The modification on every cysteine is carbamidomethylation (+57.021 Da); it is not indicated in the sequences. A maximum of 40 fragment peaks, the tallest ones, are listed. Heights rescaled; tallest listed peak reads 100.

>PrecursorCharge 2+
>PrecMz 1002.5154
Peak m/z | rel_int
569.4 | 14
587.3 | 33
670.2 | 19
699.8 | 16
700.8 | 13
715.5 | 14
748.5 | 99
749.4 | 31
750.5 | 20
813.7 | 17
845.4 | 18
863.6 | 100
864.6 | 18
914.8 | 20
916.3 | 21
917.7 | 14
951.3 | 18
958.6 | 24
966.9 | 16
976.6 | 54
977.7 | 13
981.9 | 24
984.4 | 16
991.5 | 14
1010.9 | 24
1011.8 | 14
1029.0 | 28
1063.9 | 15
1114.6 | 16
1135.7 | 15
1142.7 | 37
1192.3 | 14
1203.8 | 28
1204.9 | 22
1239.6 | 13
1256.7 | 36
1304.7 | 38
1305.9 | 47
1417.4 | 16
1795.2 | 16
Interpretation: no confident match
Measured neutral mass: 2003.016 Da

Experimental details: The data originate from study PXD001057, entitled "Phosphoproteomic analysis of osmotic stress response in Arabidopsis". The sample comes from Arabidopsis thaliana. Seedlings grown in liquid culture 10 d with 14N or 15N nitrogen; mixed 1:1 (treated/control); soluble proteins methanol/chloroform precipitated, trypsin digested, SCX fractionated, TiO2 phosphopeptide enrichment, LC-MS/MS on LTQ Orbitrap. Sample details: strain: Columbia-0; genotype: wild type; time: 10 d growth, 5 min treatment; medium: modified Murashige and Skoog liquid medium with 1% sucrose; extract: soluble fraction, phosphopeptides enriched by TiO2; fraction: SCX fraction 6. Source instrument: LTQ Orbitrap. Fragments were measured at unit resolution, so match them within 0.5 m/z.